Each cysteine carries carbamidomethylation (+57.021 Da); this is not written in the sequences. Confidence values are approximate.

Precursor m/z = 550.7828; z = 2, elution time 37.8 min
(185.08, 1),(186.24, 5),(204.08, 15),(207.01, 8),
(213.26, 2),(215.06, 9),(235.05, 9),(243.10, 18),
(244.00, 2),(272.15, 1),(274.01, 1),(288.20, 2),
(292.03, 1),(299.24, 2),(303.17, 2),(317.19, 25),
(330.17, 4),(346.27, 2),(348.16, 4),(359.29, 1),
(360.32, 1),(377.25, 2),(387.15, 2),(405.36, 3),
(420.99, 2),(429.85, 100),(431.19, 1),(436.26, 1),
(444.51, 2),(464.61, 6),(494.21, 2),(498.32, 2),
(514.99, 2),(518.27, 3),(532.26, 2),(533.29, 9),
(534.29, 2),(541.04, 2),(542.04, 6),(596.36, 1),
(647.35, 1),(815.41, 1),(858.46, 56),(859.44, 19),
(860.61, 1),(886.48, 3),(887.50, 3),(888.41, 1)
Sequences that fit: {"IEPNETLER": "90%"}
Calculated mass: 1099.5510 Da
Protein's organism: Thermaerobacillus caldiproteolyticus
Order not fixed by the main ion series: I1-E2, P3-E5, T6-R9
Peak identities:
(185.08, 1) none,(186.24, 5) none,(204.08, 15) none,(207.01, 8) none,
(213.26, 2) none,(215.06, 9) a2,(235.05, 9) none,(243.10, 18) b2,
(244.00, 2) none,(272.15, 1) none,(274.01, 1) none,(288.20, 2) none,
(292.03, 1) none,(299.24, 2) none,(303.17, 2) none,(317.19, 25) none,
(330.17, 4) none,(346.27, 2) none,(348.16, 4) none,(359.29, 1) none,
(360.32, 1) none,(377.25, 2) none,(387.15, 2) none,(405.36, 3) none,
(420.99, 2) none,(429.85, 100) y7++,(431.19, 1) none,(436.26, 1) none,
(444.51, 2) none,(464.61, 6) none,(494.21, 2) none,(498.32, 2) none,
(514.99, 2) none,(518.27, 3) y4,(532.26, 2) none,(533.29, 9) none,
(534.29, 2) none,(541.04, 2) none,(542.04, 6) none,(596.36, 1) none,
(647.35, 1) none,(815.41, 1) none,(858.46, 56) y7,(859.44, 19) y7 isotope,
(860.61, 1) none,(886.48, 3) none,(887.50, 3) none,(888.41, 1) none

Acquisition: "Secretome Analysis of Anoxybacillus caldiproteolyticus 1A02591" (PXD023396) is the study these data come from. The analysed material came from Thermaerobacillus caldiproteolyticus. Conditions of this sample: strain: 1A02591; material: culture supernatant (secretome); medium: casein medium (0.3% casein, 0.2% yeast extract, artificial seawater, pH 7.5); time: 12 h growth at 55°C; extract: TCA/acetone precipitated proteins, trypsin digest; genome: JAEILW000000000. Protein cleavage by trypsin. Peptides were fragmented with CID and the spectra were recorded on LTQ Orbitrap Elite. Fragment masses are of low resolution, good to about 0.5 m/z.